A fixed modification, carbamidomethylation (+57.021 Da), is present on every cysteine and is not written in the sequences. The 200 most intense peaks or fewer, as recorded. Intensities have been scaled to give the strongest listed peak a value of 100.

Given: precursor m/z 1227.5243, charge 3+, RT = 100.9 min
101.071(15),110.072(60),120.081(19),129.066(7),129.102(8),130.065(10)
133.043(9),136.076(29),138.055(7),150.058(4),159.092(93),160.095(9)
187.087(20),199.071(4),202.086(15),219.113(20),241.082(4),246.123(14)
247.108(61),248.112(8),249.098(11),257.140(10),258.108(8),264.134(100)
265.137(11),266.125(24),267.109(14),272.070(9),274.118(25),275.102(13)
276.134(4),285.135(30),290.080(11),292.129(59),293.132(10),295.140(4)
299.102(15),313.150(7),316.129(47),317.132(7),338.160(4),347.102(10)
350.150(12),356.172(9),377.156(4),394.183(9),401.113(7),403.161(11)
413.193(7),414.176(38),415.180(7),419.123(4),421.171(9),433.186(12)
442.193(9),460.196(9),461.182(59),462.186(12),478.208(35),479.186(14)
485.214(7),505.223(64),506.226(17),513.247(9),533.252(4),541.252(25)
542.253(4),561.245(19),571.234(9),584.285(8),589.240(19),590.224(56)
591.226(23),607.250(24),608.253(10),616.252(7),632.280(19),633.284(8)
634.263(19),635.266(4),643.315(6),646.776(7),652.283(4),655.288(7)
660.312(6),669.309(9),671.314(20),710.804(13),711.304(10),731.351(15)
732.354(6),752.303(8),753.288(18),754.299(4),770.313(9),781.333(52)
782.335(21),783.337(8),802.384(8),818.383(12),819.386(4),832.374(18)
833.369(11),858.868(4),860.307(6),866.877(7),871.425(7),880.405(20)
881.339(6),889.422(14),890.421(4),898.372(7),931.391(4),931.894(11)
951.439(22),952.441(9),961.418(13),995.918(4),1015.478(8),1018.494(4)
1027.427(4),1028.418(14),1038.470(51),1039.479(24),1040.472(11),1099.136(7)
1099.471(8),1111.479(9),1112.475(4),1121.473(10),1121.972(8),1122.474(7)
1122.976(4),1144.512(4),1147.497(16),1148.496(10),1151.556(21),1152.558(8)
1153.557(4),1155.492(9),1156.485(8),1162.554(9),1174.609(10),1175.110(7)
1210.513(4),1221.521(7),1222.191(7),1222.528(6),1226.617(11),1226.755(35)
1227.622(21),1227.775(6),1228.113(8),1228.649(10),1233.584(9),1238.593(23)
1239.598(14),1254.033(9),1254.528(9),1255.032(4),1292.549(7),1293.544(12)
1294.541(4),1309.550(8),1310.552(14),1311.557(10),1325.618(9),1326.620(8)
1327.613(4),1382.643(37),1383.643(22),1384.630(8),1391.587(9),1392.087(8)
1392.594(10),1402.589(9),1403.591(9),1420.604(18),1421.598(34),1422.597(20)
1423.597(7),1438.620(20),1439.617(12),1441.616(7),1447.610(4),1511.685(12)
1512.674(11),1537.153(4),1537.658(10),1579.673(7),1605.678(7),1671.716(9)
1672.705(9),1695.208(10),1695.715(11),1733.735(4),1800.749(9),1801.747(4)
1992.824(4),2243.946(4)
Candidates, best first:
1. QYWEYQFQHQPSQEECEGSSLSAVFEHFAM at M+1 - 0.90
Modifications: only the fixed ones; Chemical formula: C164H223N41O53S2; Intensity explained: 74%; Cleavages seen: 22 of 29; Organism: Homo sapiens
Annotated peaks: y1 (150.06) | y4 (505.22) | y5 (634.26) | y6 (781.33) | y7 (880.41) | y8 (951.44) | y9 (1038.47) | y10 (1151.56) | y11 (1238.59) | y12 (1325.62) | y13 (1382.64) | y14 (1511.69) | y15 (1671.72) | y16 (1800.75) | y20 2+ (1121.47) | y22 2+ (1254.03) | y24 2+ (1391.59) | y26 2+ (1537.15) | b2 (292.13) | b3 (478.21) | b4 (607.25) | b5 (770.31) | b6 (898.37) | b9 (1310.55) | b10 (1438.62) | y5-H2O (616.25) | y23-NH3 2+ (1309.55) | b2-H2O (274.12) | b2-NH3 (275.10) | b3-H2O (460.20) | b3-NH3 (461.18) | b4-H2O (589.24) | b4-NH3 (590.22) | b5-H2O (752.30) | b5-NH3 (753.29) | b6-NH3 (881.34) | b7-H2O (1027.43) | b7-NH3 (1028.42) | b8-H2O (1155.49) | b9-H2O (1292.55) | b9-H2O 2+ (646.78) | b10-H2O (1420.60) | b10-NH3 (1421.60) | b10-H2O 2+ (710.80) | b12-NH3 (1605.68) | b13-NH3 (1733.74) | b13-H2O 2+ (866.88) | b14-H2O 2+ (931.39) | b14-NH3 2+ (931.89) | b15-H2O 2+ (995.92) | a1 (101.07) | a2 (264.13) | prec-NH3 3+ (1221.52) | FA internal (219.11) | EH-H2O internal (249.10) | HF-CO internal (257.14) | QE internal (258.11) | QH internal (266.13) | EH internal (267.11) | EC-H2O internal (272.07) | QF internal (276.13) | HF internal (285.14) | EC internal (290.08) | QPS-H2O internal (295.14) | QPS internal (313.15) | WE internal (316.13) | CEG internal (347.10) | YW internal (350.15) | HFA internal (356.17) | QHQ internal (394.18) | EEC-H2O internal (401.11) | EYQ-H2O internal (403.16) | FQH internal (413.19) | FEH internal (414.18) | EEC internal (419.12) | EYQ internal (421.17) | PSQE internal (442.19) | EHFA internal (485.21) | VFEH internal (513.25) | QFQH internal (541.25) | FEHF internal (561.25) | PSQEE internal (571.23) | imm(H) (110.07) | imm(F) (120.08) | imm(C(cam)) (133.04) | imm(Y) (136.08) | imm(W) (159.09) | imm(W) 13C (160.10) | a2 13C (265.14) | b2 13C (293.13) | WE internal 13C (317.13) | FEH internal 13C (415.18) | b3-NH3 13C (462.19) | y4 13C (506.23) | QFQH internal 13C (542.25) | b4-NH3 13C (591.23) | b4 13C (608.25) | y5 13C (635.27) | b10-H2O 2+ 13C (711.30) | y6 13C (782.34) | y6 13C2 (783.34) | y8 13C (952.44) | y9 13C (1039.48) | y20 2+ 13C (1121.97) | y20 2+ 13C2 (1122.47) | y20 2+ 13C3 (1122.98) | y10 13C (1152.56) | y10 13C2 (1153.56) | b8-H2O 13C (1156.49) | y11 13C (1239.60) | y22 2+ 13C (1254.53) | y22 2+ 13C2 (1255.03) | b9-H2O 13C (1293.54) | b9-H2O 13C2 (1294.54) | b9 13C (1311.56) | y12 13C (1326.62) | y12 13C2 (1327.61) | y13 13C (1383.64) | y24 2+ 13C (1392.09) | y24 2+ 13C2 (1392.59) | b10-NH3 13C (1422.60) | b10-NH3 13C2 (1423.60) | b10 13C (1439.62) | y26 2+ 13C (1537.66) | y15 13C (1672.71) | y16 13C (1801.75)

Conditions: The material is from Homo sapiens. Recorded for this sample: material: kidney tissue; method: LC-MS/MS, Q Exactive HF. Precursor fragmentation: HCD.